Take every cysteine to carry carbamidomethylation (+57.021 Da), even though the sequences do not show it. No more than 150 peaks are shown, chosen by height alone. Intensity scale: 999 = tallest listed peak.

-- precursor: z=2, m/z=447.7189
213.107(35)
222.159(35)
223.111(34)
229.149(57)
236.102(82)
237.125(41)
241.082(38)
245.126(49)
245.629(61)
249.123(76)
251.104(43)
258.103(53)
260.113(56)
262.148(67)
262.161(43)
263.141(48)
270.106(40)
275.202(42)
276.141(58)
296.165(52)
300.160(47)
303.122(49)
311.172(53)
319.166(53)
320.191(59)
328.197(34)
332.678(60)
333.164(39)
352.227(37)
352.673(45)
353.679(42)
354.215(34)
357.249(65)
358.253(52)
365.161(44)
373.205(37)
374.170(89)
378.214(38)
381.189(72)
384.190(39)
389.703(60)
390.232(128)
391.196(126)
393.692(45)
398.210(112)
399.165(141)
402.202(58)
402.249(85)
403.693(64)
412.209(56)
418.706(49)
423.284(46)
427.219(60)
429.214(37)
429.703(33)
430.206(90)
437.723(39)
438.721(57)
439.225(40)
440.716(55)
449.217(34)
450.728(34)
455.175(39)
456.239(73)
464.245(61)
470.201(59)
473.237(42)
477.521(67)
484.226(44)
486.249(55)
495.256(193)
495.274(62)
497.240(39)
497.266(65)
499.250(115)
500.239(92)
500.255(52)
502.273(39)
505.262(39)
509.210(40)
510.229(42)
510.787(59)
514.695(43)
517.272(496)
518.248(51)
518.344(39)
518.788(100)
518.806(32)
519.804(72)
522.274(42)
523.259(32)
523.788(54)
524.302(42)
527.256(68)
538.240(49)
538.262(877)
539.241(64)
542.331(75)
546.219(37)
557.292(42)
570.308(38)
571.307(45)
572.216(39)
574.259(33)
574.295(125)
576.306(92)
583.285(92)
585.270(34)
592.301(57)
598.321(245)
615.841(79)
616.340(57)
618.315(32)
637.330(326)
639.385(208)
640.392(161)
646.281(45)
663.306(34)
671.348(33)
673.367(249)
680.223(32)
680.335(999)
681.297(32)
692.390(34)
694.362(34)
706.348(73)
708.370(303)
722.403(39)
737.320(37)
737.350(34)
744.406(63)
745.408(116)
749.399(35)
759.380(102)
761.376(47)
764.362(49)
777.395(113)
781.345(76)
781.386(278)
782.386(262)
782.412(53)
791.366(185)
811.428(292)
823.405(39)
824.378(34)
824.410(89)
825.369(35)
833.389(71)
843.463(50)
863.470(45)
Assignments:
ion	m/z
y2-NH3	245.126
b3	258.103
y2	262.148
y5²⁺	319.166
y3-NH3	374.170
y3	391.196
y7-NH3²⁺	403.693
precursor-H2O²⁺	438.721
precursor-H2O²⁺ isotope	439.225
y4	538.262
y5	637.330
y6	708.370
y7	823.405
Best match: ADAVFESR, probability 98%
Modifications: none
Precursor error: -1.2 ppm
Share of listed intensity explained: 17%
Bonds covered: 6 of 7
Taxon: Caulobacter vibrioides
Observed mass: 893.423 Da
Order not fixed by the main ion series: S7-R8
Apparently also in the isolation window: TKGDPVAPWDKK (3+), giving y3 390.232, b5 499.250, b6 598.321, y5 673.367, y6 744.406

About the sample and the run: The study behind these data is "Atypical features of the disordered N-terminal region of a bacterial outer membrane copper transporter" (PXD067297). The sample derives from Caulobacter vibrioides NA1000. Sample details: strain: NA1000; medium: PYE. The digest was prepared with trypsin. The mass spectrometer was timsTOF Pro.